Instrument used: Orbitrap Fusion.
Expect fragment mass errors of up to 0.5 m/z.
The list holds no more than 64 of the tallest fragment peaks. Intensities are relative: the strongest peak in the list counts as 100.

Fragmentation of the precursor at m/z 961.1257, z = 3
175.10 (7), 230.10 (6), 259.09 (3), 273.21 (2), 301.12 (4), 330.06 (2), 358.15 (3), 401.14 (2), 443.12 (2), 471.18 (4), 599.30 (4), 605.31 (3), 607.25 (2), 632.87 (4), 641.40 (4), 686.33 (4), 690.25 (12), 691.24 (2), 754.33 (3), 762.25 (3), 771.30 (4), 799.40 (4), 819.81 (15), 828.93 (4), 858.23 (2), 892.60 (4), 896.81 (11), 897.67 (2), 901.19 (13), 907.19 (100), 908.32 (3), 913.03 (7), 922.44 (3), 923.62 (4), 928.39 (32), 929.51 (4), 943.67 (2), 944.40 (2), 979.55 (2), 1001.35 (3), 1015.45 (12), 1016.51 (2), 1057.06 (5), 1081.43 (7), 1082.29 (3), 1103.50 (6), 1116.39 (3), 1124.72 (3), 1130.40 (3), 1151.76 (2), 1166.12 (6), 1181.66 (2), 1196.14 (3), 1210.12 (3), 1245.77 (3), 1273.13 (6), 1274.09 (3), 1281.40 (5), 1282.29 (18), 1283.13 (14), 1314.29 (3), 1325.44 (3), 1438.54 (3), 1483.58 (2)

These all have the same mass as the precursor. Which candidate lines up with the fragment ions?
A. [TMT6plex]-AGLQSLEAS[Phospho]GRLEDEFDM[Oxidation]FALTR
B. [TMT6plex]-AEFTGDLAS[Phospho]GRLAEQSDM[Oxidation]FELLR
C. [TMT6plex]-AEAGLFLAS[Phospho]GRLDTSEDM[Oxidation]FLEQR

A

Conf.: confident
Peak labels:
m/z 175.10: y1 +R
m/z 607.25: y5
m/z 754.33: y6 +M[Oxidation]
m/z 858.23: y14(2+)
m/z 301.12: b1 +[TMT6plex]-A
m/z 358.15: b2 +G
m/z 471.18: b3 +L
m/z 599.30: b4 +Q
m/z 686.33: b5 +S
m/z 799.40: b6 +L
m/z 690.25: b11(2+)
m/z 259.09: y2-17
m/z 641.40: b11-98(2+)
m/z 762.25: b13-98(2+)
m/z 819.81: b14-98(2+)
m/z 1015.45: b17-98(2+)
m/z 273.21: a1
m/z 330.06: a2
m/z 1282.29: y22-18(2+) or y22-17(2+)